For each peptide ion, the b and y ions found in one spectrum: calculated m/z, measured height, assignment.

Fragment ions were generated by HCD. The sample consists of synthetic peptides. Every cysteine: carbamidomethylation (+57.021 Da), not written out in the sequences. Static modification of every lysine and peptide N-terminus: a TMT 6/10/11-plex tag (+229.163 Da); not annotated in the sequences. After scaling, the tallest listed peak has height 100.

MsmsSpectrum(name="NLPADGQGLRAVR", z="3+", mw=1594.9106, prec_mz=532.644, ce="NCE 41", msms=[(175.119, 85, "y1+"), (274.187, 3, "y2+"), (336.219, 4, "y6++"), (344.213, 54, "b1+"), (345.224, 16, "y3+"), (428.759, 100, "y8++"), (457.297, 79, "b2+"), (486.273, 20, "y9++"), (501.326, 2, "y4+"), (521.791, 3, "y10++"), (554.350, 2, "b3+"), (570.318, 16, "y11++"), (625.387, 15, "b4+"), (626.860, 8, "y12++"), (711.407, 8, "b12++"), (740.414, 20, "b5+"), (797.435, 9, "b6+"), (856.511, 10, "y8+"), (925.494, 3, "b7+")])

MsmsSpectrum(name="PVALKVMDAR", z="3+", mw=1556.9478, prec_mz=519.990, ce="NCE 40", msms=[(175.119, 15, "y1+"), (246.156, 100, "y2+"), (426.291, 6, "b2+"), (484.339, 13, "b5++"), (497.328, 7, "b3+"), (533.873, 7, "b6++"), (566.839, 3, "y8++"), (591.292, 2, "y5+"), (599.393, 3, "b7++"), (610.413, 3, "b4+"), (616.373, 1, "y9++"), (656.907, 40, "b8++"), (692.425, 3, "b9++")])

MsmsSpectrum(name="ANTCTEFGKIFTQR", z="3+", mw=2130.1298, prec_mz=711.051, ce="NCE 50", msms=[(175.119, 100, "y1+"), (276.150, 1, "y4++"), (301.207, 89, "b1+"), (303.178, 19, "y2+"), (404.225, 20, "y3+"), (415.250, 72, "b2+"), (516.298, 45, "b3+"), (539.832, 2, "y7++"), (551.294, 20, "y4+"), (613.366, 2, "y8++"), (664.378, 17, "y5+"), (676.329, 32, "b4+"), (734.387, 6, "b9++"), (777.376, 21, "b5+"), (906.419, 32, "b6+"), (1053.487, 12, "b7+"), (1078.657, 5, "y7+"), (1110.509, 11, "b8+"), (1225.725, 4, "y8+")])

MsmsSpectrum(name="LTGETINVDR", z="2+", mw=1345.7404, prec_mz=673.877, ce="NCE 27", msms=[(175.119, 100, "y1+"), (290.146, 4, "y2+"), (343.254, 32, "b1+"), (389.214, 3, "y3+"), (444.302, 12, "b2+"), (501.323, 4, "b3+"), (503.257, 4, "y4+"), (616.341, 3, "y5+"), (630.366, 18, "b4+"), (717.389, 15, "y6+"), (731.414, 14, "b5+"), (844.498, 12, "b6+"), (903.453, 9, "y8+"), (958.541, 12, "b7+"), (1004.501, 27, "y9+"), (1057.609, 3, "b8+"), (1172.636, 42, "b9+")])

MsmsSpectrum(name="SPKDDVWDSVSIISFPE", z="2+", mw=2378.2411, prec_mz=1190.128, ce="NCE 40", msms=[(148.060, 1, "y1+"), (245.113, 53, "y2+"), (317.202, 12, "b1+"), (392.182, 3, "y3+"), (701.374, 100, "b8++"), (744.890, 58, "b9++"), (794.425, 19, "b10++"), (837.941, 33, "b11++"), (886.540, 8, "b4+"), (894.483, 3, "b12++"), (1001.567, 15, "b5+"), (1100.635, 4, "b6+"), (1286.714, 1, "b7+"), (1401.741, 4, "b8+")])

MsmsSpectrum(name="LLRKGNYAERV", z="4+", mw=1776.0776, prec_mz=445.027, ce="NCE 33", msms=[(118.086, 13, "y1+"), (274.187, 30, "y2+"), (306.723, 14, "b3++"), (343.254, 41, "b1+"), (380.925, 16, "b6+++"), (403.230, 39, "y3+"), (435.280, 12, "b7+++"), (456.338, 22, "b2+"), (458.959, 28, "b8+++"), (474.267, 60, "y4+"), (478.951, 10, "y10+++"), (501.973, 100, "b9+++"), (513.863, 16, "b5++"), (583.330, 15, "y8++"), (637.330, 19, "y5+"), (751.373, 6, "y6+"), (808.395, 7, "y7+")])

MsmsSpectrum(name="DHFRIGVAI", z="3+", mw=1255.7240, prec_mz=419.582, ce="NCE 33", msms=[(132.102, 42, "y1+"), (203.139, 14, "y2+"), (241.632, 2, "b2++"), (345.197, 15, "b1+"), (393.216, 15, "b4++"), (449.758, 3, "b5++"), (478.269, 80, "b6++"), (482.256, 4, "b2+"), (527.803, 100, "b7++"), (563.322, 65, "b8++"), (629.324, 2, "b3+"), (775.482, 2, "y7+"), (955.531, 3, "b6+"), (1054.599, 2, "b7+")])